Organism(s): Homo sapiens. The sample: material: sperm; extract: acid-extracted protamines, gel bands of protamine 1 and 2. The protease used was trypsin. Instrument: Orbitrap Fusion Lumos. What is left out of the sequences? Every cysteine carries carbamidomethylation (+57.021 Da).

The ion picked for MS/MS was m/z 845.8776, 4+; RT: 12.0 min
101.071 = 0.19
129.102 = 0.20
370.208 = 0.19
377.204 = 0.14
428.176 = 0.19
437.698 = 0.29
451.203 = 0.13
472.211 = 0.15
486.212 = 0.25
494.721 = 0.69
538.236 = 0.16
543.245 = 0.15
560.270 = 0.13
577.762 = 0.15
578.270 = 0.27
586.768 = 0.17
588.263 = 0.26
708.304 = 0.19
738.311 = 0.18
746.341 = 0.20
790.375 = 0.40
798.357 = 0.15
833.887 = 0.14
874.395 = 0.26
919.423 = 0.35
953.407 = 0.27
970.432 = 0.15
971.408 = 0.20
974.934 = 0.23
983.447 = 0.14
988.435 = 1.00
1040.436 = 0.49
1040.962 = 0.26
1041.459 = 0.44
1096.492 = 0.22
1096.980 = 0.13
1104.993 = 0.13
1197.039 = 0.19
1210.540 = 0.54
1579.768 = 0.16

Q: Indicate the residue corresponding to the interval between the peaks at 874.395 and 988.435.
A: It works out to 114.040, which fits asparagine (N) (residue mass 114.043).

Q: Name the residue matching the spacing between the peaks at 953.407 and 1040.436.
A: The match is serine (S): gap 87.029, residue mass 87.032.

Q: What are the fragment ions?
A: Q immonium (101.071) | y1-18 (129.102) | PSGK internal (370.208) | y3 (377.204) | PSQD internal (428.176) | b9^2 (437.698) | b5 (451.203) | b10-17^2 (486.212) | b10^2 (494.721) | b11^2 (543.245) | y5-18 (560.270) | b12-18^2 (577.762) | y5 (578.270) | b12^2 (586.768) | b6 (588.263) | b14^2 (708.304) | y6 (738.311) | b8 (746.341) | y15^2 (790.375) | y23^3 (798.357) | y16^2 (833.887) | b9 (874.395) | y18^2 (919.423) | y8 (953.407) | b10-18 (970.432) | b10-17 (971.408) | y19-17^2 (974.934) | y19^2 (983.447) | b10 (988.435) | y9 (1040.436) | y20^2 (1040.962) | y20^2 M+1 (1041.459) | y21-17^2 (1096.492) | y21^2 (1104.993) | y23^2 (1197.039) | y11 (1210.540) | y15 (1579.768)

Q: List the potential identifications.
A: GGQAHHGTQNPSQDQGNSPSGKGLSSQCSNTEK
ID confidence: 0.99
Also possible: none

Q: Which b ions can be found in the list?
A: b5, b6, b8, b9, b10, b11, b12 and b14.